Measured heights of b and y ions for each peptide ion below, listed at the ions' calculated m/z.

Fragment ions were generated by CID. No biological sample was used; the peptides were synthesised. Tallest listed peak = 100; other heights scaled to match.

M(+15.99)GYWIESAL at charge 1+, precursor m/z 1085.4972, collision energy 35
368.127|6[b3]  419.214|1[y4]  532.298|4[y5]  554.207|17[b4]  667.291|34[b5]
718.377|7[y6]  796.333|34[b6]  881.440|2[y7]  883.365|21[b7]  938.462|2[y8]
954.403|100[b8]

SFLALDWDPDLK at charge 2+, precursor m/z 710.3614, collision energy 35
235.108|9[b2]  260.197|9[y2]  348.192|20[b3]  375.224|4[y3]  419.229|28[b4]
444.709|4[y7(2+)]  472.277|56[y4]  501.251|4[y8(2+)]  532.313|35[b5]  536.769|6[y9(2+)]
587.304|50[y5]  593.311|31[y10(2+)]  647.340|31[b6]  666.845|11[y11(2+)]  773.383|48[y6]
833.419|37[b7]  888.410|100[y7]  948.446|43[b8]  1001.494|50[y8]  1072.531|35[y9]
1160.526|7[b10]  1185.615|11[y10]  1273.610|20[b11]

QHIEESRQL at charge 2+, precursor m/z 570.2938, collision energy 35
362.667|33[b6(2+)]  503.294|67[y4]  504.746|33[b8(2+)]  632.336|33[y5]  761.379|100[y6]
874.463|100[y7]

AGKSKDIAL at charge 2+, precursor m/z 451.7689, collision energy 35
129.066|7[b2]  132.102|8[y1]  203.139|29[y2]  257.161|10[b3]  294.161|2[b6(2+)]
316.223|6[y3]  344.193|10[b4]  350.703|21[b7(2+)]  386.222|100[b8(2+)]  387.740|51[y7(2+)]
416.250|43[y8(2+)]  431.250|2[y4]  472.288|8[b5]  559.345|12[y5]  587.315|14[b6]
646.377|63[y6]  700.399|68[b7]  771.436|37[b8]  774.472|4[y7]  831.493|1[y8]

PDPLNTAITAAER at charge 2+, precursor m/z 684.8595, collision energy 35
213.087|3[b2]  304.162|1[y2]  310.140|2[b3]  375.199|3[y3]  423.224|4[b4]
446.236|6[y4]  537.267|4[b5]  547.283|18[y5]  578.820|100[y11(2+)]  636.333|4[y12(2+)]
638.314|3[b6]  660.367|21[y6]  709.352|3[b7]  731.405|18[y7]  822.436|4[b8]
832.452|16[y8]  923.483|1[b9]  946.495|28[y9]  1059.579|4[y10]  1156.632|22[y11]
1194.600|1[b12]  1271.659|2[y12]

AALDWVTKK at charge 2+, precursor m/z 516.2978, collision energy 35
147.113|1[y1]  256.166|6[b3]  275.208|4[y2]  331.205|5[y5(2+)]  371.193|16[b4]
376.255|14[y3]  388.719|5[y6(2+)]  445.261|100[y7(2+)]  475.324|16[y4]  480.779|39[y8(2+)]
557.272|6[b5]  656.340|8[b6]  661.403|60[y5]  757.388|5[b7]  776.430|51[y6]
885.483|3[b8]  889.514|27[y7]  960.551|1[y8]

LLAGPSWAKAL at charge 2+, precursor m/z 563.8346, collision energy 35
203.139|11[y2]  227.175|36[b2]  298.213|14[b3]  331.234|16[y3]  355.234|10[b4]
386.721|6[y7(2+)]  402.271|12[y4]  415.232|3[y8(2+)]  450.751|39[y9(2+)]  452.287|4[b5]
462.769|5[b9(2+)]  498.287|100[b10(2+)]  507.293|28[y10(2+)]  539.319|6[b6]  588.350|6[y5]
675.382|3[y6]  725.398|12[b7]  772.435|29[y7]  796.435|19[b8]  829.457|38[y8]
900.494|91[y9]  924.530|27[b9]  995.567|21[b10]  1013.578|3[y10]

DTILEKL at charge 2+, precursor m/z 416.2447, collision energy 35
132.102|8[y1]  217.082|31[b2]  260.197|10[y2]  308.207|12[y5(2+)]  330.166|21[b3]
350.697|13[b6(2+)]  358.731|2[y6(2+)]  389.239|31[y3]  443.250|13[b4]  502.324|100[y4]
572.293|16[b5]  615.408|68[y5]  700.388|26[b6]

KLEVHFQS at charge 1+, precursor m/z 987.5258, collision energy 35
381.177|2[y3]  470.297|2[b4]  518.236|34[y4]  607.356|46[b5]  617.304|21[y5]
746.347|11[y6]  754.425|93[b6]  859.431|16[y7]  882.483|100[b7]

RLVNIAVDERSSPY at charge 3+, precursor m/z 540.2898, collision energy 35
182.081|2[y1]  279.134|26[y2]  298.698|2[b5(2+)]  334.216|7[b6(2+)]  366.166|3[y3]
383.750|5[b7(2+)]  427.188|2[y7(2+)]  441.264|2[b8(2+)]  453.198|2[y4]  476.722|5[y8(2+)]
483.304|9[b4]  505.785|2[b9(2+)]  512.241|2[y9(2+)]  583.836|5[b10(2+)]  596.388|5[b5]
609.299|1[y5]  625.804|1[y11(2+)]  627.352|6[b11(2+)]  667.425|7[b6]  670.868|100[b12(2+)]
675.338|2[y12(2+)]  719.394|6[b13(2+)]  738.342|2[y6]  853.369|6[y7]  952.437|5[y8]

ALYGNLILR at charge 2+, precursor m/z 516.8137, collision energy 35
175.119|7[y1]  185.128|13[b2]  288.203|22[y2]  348.192|8[b3]  401.287|22[y3]
405.213|4[b4]  424.753|100[y7(2+)]  481.295|7[y8(2+)]  628.414|10[y5]  632.340|5[b6]
685.436|41[y6]  745.424|4[b7]  848.499|85[y7]  858.508|5[b8]

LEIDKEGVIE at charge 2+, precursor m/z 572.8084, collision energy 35
243.134|37[b2]  261.145|20[y2]  356.218|6[b3]  360.213|1[y3]  393.206|4[b7(2+)]
417.234|2[y4]  442.740|7[b8(2+)]  451.745|9[y8(2+)]  471.245|6[b4]  499.282|16[b9(2+)]
516.266|4[y9(2+)]  546.277|11[y5]  599.340|3[b5]  674.372|8[y6]  728.383|6[b6]
785.404|10[b7]  789.399|33[y7]  884.472|51[b8]  902.483|100[y8]  997.556|30[b9]
1031.526|3[y9]

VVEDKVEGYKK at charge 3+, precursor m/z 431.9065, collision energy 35
199.144|13[b2]  248.150|1[y4(2+)]  426.253|2[y7(2+)]  483.766|8[y8(2+)]  495.293|2[y4]
548.288|100[y9(2+)]  597.822|19[y10(2+)]

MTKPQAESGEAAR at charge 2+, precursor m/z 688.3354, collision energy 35
317.193|3[y3]  361.190|3[b3]  446.236|5[y4]  465.721|1[b9(2+)]  503.257|3[y5]
508.244|9[y10(2+)]  572.291|30[y11(2+)]  590.289|8[y6]  622.815|4[y12(2+)]  657.339|6[b6]
719.332|6[y7]  786.381|3[b7]  790.369|7[y8]  873.413|3[b8]  918.428|3[y9]
1015.480|100[y10]  1059.478|2[b10]  1143.575|2[y11]